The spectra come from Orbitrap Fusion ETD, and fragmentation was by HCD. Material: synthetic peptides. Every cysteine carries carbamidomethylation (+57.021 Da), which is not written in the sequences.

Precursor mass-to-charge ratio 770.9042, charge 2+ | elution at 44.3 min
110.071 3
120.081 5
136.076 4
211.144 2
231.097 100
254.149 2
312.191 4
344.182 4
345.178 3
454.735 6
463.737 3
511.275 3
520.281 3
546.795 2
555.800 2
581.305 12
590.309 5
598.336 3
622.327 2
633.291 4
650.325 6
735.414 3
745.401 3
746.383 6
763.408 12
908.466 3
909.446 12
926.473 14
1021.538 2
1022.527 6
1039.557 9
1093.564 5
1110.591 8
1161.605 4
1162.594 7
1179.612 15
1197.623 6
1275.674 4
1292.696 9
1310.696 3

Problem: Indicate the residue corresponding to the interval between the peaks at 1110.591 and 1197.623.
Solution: Delta = 87.032; match: serine (S) (residue mass 87.032).

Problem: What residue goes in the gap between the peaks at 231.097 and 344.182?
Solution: The separation is 113.085, consistent with leucine or isoleucine (L/I) at residue mass 113.084.

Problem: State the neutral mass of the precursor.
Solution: 1539.794 Da; that is (m/z − 1.00728) times 2.

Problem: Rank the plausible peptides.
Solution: {"QAEIAHLYIASLPD": "99%"}

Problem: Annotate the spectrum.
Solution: 110.07 Imm-H; 136.08 Imm-Y; 211.14 internal LP; 231.10 y_2; 344.18 y_3; 454.74 b_8-H2O(2+); 463.74 b_8(2+); 511.28 b_9-H2O(2+); 520.28 b_9(2+); 546.80 b_10-H2O(2+); 555.80 b_10(2+); 590.31 b_11-H2O(2+); 622.33 a_6; 633.29 b_6-NH3; 650.33 b_6; 735.41 a_7; 745.40 b_7-H2O; 746.38 b_7-NH3; 763.41 b_7; 908.47 b_8-H2O; 909.45 b_8-NH3; 926.47 b_8; 1021.54 b_9-H2O; 1022.53 b_9-NH3; 1039.56 b_9; 1093.56 b_10-NH3; 1110.59 b_10; 1179.61 b_11-H2O; 1197.62 b_11; 1292.70 b_12-H2O; 1310.70 b_12

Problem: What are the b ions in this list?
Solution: b6, b7, b8, b9, b10, b11 and b12.

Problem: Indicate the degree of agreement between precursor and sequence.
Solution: Compared with the calculated m/z (770.9039), the error amounts to +0.3 ppm.